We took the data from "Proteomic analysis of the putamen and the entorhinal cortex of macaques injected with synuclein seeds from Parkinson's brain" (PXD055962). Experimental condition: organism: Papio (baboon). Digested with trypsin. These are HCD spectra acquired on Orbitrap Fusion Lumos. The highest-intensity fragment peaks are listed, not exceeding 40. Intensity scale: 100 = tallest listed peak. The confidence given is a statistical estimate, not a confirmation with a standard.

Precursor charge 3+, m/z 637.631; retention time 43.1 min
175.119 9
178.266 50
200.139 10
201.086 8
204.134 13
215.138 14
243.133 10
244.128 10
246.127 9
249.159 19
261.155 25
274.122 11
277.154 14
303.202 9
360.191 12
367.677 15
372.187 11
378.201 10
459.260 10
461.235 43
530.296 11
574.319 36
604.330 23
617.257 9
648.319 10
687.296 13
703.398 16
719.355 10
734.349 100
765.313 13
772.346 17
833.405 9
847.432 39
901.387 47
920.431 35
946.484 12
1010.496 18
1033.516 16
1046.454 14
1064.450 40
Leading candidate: VDKNDEAEYIC(cam)IAENK
Estimated confidence: fairly confident, 90%
Modifications: carbamidomethylation on C11 | Formula: C80H127N21O31S | Calculated mass: 1909.8728 Da | Explained intensity: 58% | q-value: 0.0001 | Neutral mass: 1909.871 Da
Peak labels: internal EA at 201.086; y2-NH3+ at 244.128; internal IC(cam)-CO at 246.127; internal YI-CO at 249.159; y2+ at 261.155; internal IC(cam) at 274.122; internal YI at 277.154; y6++ at 367.677; y3-H2O+ at 372.187; y4+ at 461.235; y5+ at 574.319; y6+ at 734.349; b7+ at 772.346; y7+ at 847.432; b8+ at 901.387; y8+ at 1010.496; b9+ at 1064.450